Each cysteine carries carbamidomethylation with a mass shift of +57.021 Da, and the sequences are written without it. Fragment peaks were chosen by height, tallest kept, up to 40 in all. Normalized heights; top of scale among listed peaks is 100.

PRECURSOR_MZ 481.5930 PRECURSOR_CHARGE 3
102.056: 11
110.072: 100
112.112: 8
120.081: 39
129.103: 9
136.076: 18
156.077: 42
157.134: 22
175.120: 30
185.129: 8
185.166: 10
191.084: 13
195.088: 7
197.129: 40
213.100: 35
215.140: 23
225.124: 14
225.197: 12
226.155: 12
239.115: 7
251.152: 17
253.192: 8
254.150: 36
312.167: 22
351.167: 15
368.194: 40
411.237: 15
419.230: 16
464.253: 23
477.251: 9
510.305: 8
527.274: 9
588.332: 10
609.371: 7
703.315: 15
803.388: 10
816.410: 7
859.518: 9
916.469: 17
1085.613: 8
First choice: ELDPEHLVVVVGH (0.99)
Mass error: +0.4 ppm | Explained intensity: 42% | Backbone bonds with an ion: 8 of 12 | Protein: Bifunctional protein GlmU (glmU, A0ABY3ZA39) | Species: Streptomyces rimosus | Observed mass: 1441.757 Da | Specificity: one end was not made by the enzyme | Residues whose order the peaks leave open: E1-D3, P4-E5, H6-L7
Assignments:
102.06 → a1+
110.07 → H immonium
156.08 → y1+
195.09 → y2-H2O+
213.10 → y2+
215.14 → a2+
225.12 → b2-H2O+
251.15 → int(HL)
312.17 → y3+
411.24 → y4+
510.31 → y5+
609.37 → y6+
859.52 → y8+
1085.61 → y10+

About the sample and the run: The sample originates from Streptomyces rimosus subsp. rimosus. Experimental condition: material: cells. Digestion: trypsin. Acquisition was done on Q Exactive HF. Peaks come from MaxQuant's processed lists, in which most multiply charged fragments are given as 1+.